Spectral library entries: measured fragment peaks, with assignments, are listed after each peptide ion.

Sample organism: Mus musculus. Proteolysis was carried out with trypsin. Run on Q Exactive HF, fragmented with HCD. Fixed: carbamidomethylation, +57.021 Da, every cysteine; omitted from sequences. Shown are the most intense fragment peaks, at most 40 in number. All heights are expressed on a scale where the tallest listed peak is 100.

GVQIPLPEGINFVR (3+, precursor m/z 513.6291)
MZ = 155.071 | intensity = 26
MZ = 157.097 | intensity = 30 | ann = b2
MZ = 175.097 | intensity = 15
MZ = 175.119 | intensity = 18 | ann = y1
MZ = 177.112 | intensity = 25
MZ = 183.149 | intensity = 45 | ann = int. IP-28
MZ = 195.123 | intensity = 12
MZ = 196.144 | intensity = 10
MZ = 197.129 | intensity = 11
MZ = 199.097 | intensity = 15
MZ = 199.108 | intensity = 25 | ann = int. PE-28
MZ = 201.112 | intensity = 70
MZ = 209.006 | intensity = 21
MZ = 209.019 | intensity = 97
MZ = 211.144 | intensity = 30 | ann = int. IP
MZ = 214.155 | intensity = 28 | ann = int. QI-28
MZ = 227.103 | intensity = 26 | ann = int. PE
MZ = 242.151 | intensity = 10 | ann = int. QI
MZ = 245.139 | intensity = 14
MZ = 274.188 | intensity = 11 | ann = y2
MZ = 284.124 | intensity = 17 | ann = int. PEG
MZ = 285.156 | intensity = 79 | ann = b3
MZ = 303.144 | intensity = 35
MZ = 305.049 | intensity = 10
MZ = 322.177 | intensity = 10
MZ = 353.218 | intensity = 14
MZ = 382.210 | intensity = 10
MZ = 398.241 | intensity = 12 | ann = b4
MZ = 466.254 | intensity = 49 | ann = y8^2+
MZ = 479.249 | intensity = 11
MZ = 483.785 | intensity = 15
MZ = 495.294 | intensity = 14 | ann = b5
MZ = 532.219 | intensity = 13
MZ = 535.300 | intensity = 73 | ann = y4
MZ = 648.384 | intensity = 10 | ann = y5
MZ = 705.405 | intensity = 84 | ann = y6
MZ = 816.438 | intensity = 13 | ann = y7-18
MZ = 834.446 | intensity = 50 | ann = y7
MZ = 931.500 | intensity = 100 | ann = y8
MZ = 1141.641 | intensity = 30 | ann = y10
Estimated confidence: 0.99

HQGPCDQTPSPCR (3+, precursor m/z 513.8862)
MZ = 189.363 | intensity = 8
MZ = 193.647 | intensity = 8
MZ = 195.949 | intensity = 9
MZ = 205.828 | intensity = 9
MZ = 207.785 | intensity = 8
MZ = 209.842 | intensity = 15
MZ = 209.860 | intensity = 100
MZ = 209.876 | intensity = 40
MZ = 209.888 | intensity = 95
MZ = 209.898 | intensity = 65
MZ = 209.908 | intensity = 13
MZ = 211.004 | intensity = 8
MZ = 226.084 | intensity = 11
MZ = 249.098 | intensity = 9 | ann = b2-17
MZ = 266.126 | intensity = 12 | ann = b2
MZ = 305.057 | intensity = 33
MZ = 308.648 | intensity = 12 | ann = y5^2+
MZ = 323.145 | intensity = 10 | ann = b3
MZ = 415.175 | intensity = 17 | ann = y3-17
MZ = 422.202 | intensity = 21
MZ = 432.203 | intensity = 19 | ann = y3
MZ = 519.236 | intensity = 15 | ann = y4
MZ = 580.231 | intensity = 16 | ann = b5
MZ = 598.274 | intensity = 9 | ann = y5-18
MZ = 616.289 | intensity = 99 | ann = y5
MZ = 717.338 | intensity = 10 | ann = y6
MZ = 823.315 | intensity = 16 | ann = b7
Estimated confidence: 0.99

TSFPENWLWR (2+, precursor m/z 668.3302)
MZ = 143.082 | intensity = 2
MZ = 149.045 | intensity = 2
MZ = 161.092 | intensity = 7 | ann = a2
MZ = 171.076 | intensity = 6 | ann = b2-18
MZ = 173.129 | intensity = 2
MZ = 175.119 | intensity = 8 | ann = y1
MZ = 187.144 | intensity = 2
MZ = 188.201 | intensity = 5
MZ = 189.087 | intensity = 12 | ann = b2
MZ = 199.108 | intensity = 6 | ann = int. PE-28
MZ = 207.113 | intensity = 2
MZ = 217.134 | intensity = 3 | ann = int. FP-28
MZ = 225.044 | intensity = 2
MZ = 227.103 | intensity = 9 | ann = int. PE
MZ = 239.095 | intensity = 2
MZ = 245.128 | intensity = 2 | ann = int. FP
MZ = 305.062 | intensity = 6
MZ = 318.145 | intensity = 12 | ann = b3-18
MZ = 341.018 | intensity = 3
MZ = 341.146 | intensity = 5 | ann = int. PEN
MZ = 355.070 | intensity = 3
MZ = 356.071 | intensity = 3
MZ = 359.029 | intensity = 15
MZ = 361.026 | intensity = 4
MZ = 361.199 | intensity = 10 | ann = y2
MZ = 430.090 | intensity = 3
MZ = 474.282 | intensity = 7 | ann = y3
MZ = 492.242 | intensity = 5 | ann = y7-17^2+
MZ = 500.754 | intensity = 38 | ann = y7^2+
MZ = 574.288 | intensity = 9 | ann = y8^2+
MZ = 640.312 | intensity = 2 | ann = int. PENWL
MZ = 660.362 | intensity = 9 | ann = y4
MZ = 723.278 | intensity = 2
MZ = 774.405 | intensity = 25 | ann = y5
MZ = 885.436 | intensity = 2 | ann = y6-18
MZ = 903.448 | intensity = 22 | ann = y6
MZ = 914.417 | intensity = 2
MZ = 983.476 | intensity = 3 | ann = y7-17
MZ = 1000.501 | intensity = 100 | ann = y7
MZ = 1147.570 | intensity = 10 | ann = y8
Estimated confidence: 0.99